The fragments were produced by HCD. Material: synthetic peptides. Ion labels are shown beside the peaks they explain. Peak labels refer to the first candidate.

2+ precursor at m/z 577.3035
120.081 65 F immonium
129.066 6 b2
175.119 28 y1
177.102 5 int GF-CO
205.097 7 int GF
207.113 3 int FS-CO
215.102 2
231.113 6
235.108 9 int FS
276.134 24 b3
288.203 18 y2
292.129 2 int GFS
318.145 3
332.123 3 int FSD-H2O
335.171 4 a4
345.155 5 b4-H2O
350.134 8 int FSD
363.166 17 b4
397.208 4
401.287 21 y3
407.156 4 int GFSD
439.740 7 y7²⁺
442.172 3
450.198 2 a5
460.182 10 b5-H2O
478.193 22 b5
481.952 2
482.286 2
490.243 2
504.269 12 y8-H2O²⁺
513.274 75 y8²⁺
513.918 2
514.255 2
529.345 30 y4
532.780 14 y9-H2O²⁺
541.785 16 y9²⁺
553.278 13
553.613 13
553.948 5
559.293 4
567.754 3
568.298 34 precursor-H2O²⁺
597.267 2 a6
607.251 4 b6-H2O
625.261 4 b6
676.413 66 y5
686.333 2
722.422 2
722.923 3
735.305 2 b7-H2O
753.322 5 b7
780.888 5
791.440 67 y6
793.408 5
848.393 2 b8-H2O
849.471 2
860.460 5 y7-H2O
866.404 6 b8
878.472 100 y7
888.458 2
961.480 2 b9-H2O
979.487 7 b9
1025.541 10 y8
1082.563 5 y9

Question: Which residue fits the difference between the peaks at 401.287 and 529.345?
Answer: The peaks are 128.058 apart, matching glutamine (Q) with residue mass 128.059.

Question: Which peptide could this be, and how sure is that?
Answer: AGFSDFQLIR (99%)

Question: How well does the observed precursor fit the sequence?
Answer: By calculation the m/z is 577.3037, which means an error of -0.3 ppm.

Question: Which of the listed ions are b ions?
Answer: b2, b3, b4, b5, b6, b7, b8 and b9.